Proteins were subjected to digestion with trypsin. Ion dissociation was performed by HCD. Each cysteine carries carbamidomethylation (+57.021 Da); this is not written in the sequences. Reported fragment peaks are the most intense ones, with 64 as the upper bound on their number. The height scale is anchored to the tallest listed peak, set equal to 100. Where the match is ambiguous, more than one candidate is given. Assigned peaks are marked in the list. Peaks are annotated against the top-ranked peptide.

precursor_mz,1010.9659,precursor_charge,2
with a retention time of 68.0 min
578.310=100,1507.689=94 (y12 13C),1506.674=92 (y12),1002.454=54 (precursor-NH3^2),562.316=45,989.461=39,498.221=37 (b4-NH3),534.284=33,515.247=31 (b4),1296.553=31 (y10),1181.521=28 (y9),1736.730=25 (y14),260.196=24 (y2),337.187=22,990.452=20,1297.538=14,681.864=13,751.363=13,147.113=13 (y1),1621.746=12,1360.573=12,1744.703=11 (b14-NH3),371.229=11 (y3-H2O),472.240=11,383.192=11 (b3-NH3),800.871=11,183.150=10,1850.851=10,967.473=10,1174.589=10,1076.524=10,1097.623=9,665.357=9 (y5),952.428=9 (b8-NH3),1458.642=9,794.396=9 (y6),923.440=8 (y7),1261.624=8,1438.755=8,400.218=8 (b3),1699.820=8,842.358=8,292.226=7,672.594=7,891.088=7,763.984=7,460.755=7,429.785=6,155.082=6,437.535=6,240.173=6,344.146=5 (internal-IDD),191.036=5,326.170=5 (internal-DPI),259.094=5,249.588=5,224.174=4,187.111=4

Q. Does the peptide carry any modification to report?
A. Affirmative: carbamylation on the N-terminus.

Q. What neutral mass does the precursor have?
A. 2019.917 Da, where the mass equals 2 times (m/z − 1.00728).

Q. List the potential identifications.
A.
- (carb)-KIDDPIDEEEEFEELK 99%